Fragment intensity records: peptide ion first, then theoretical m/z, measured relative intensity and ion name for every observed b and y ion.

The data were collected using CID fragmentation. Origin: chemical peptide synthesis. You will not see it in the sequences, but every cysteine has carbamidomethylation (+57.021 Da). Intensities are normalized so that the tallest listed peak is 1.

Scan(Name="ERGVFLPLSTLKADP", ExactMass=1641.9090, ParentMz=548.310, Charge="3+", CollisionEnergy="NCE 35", data=[(231.098, 0.01, "y2"), (286.151, 0.01, "b2"), (351.700, 0.03, "b6(2+)"), (366.200, 0.02, "y7(2+)"), (400.227, 0.15, "b7(2+)"), (430.230, 0.05, "y4"), (456.769, 0.16, "b8(2+)"), (471.269, 0.31, "y9(2+)"), (500.285, 0.14, "b9(2+)"), (527.811, 0.03, "y10(2+)"), (589.309, 0.02, "b5"), (607.351, 0.02, "b11(2+)"), (644.361, 0.07, "y6"), (671.398, 0.02, "b12(2+)"), (702.393, 0.21, "b6"), (706.917, 0.08, "b13(2+)"), (731.393, 0.14, "y7"), (764.430, 1.00, "b14(2+)"), (844.477, 0.02, "y8"), (912.530, 0.02, "b8"), (941.530, 0.02, "y9")])

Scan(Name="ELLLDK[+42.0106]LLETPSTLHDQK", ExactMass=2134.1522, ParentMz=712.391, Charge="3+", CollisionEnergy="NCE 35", data=[(243.134, 0.03, "b2"), (275.171, 0.02, "y2"), (356.218, 0.02, "b3"), (414.714, 0.01, "y7(2+)"), (463.241, 0.12, "y8(2+)"), (469.302, 0.01, "b4"), (513.764, 0.22, "y9(2+)"), (527.257, 0.02, "y4"), (578.286, 0.19, "y10(2+)"), (584.329, 0.03, "b5"), (634.828, 0.29, "y11(2+)"), (640.341, 0.01, "y5"), (691.370, 0.34, "y12(2+)"), (697.893, 0.03, "b12(2+)"), (754.435, 0.01, "b6"), (776.422, 0.27, "y13(2+)"), (828.421, 0.01, "y7"), (833.936, 1.00, "y14(2+)"), (867.519, 0.02, "b7"), (890.478, 0.59, "y15(2+)"), (925.474, 0.04, "y8"), (931.001, 0.01, "b16(2+)"), (947.020, 0.33, "y16(2+)"), (980.603, 0.01, "b8"), (995.031, 0.02, "b17(2+)"), (1026.521, 0.02, "y9"), (1109.645, 0.01, "b9")])

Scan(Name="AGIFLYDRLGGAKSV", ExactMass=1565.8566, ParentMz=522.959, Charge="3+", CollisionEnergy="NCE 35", data=[(242.150, 0.07, "b3"), (316.192, 0.01, "y7(2+)"), (389.218, 0.05, "b4"), (394.243, 0.03, "y8(2+)"), (404.250, 0.01, "y4"), (451.756, 0.13, "y9(2+)"), (461.272, 0.05, "y5"), (468.751, 0.07, "b8(2+)"), (502.302, 0.14, "b5"), (518.293, 0.02, "y6"), (533.288, 0.31, "y10(2+)"), (553.803, 0.05, "b10(2+)"), (589.830, 0.50, "y11(2+)"), (631.377, 0.03, "y7"), (663.364, 1.00, "y12(2+)"), (665.366, 0.04, "b6"), (681.880, 0.03, "b13(2+)"), (719.906, 0.05, "y13(2+)"), (725.396, 0.05, "b14(2+)"), (748.417, 0.05, "y14(2+)"), (936.494, 0.03, "b8")])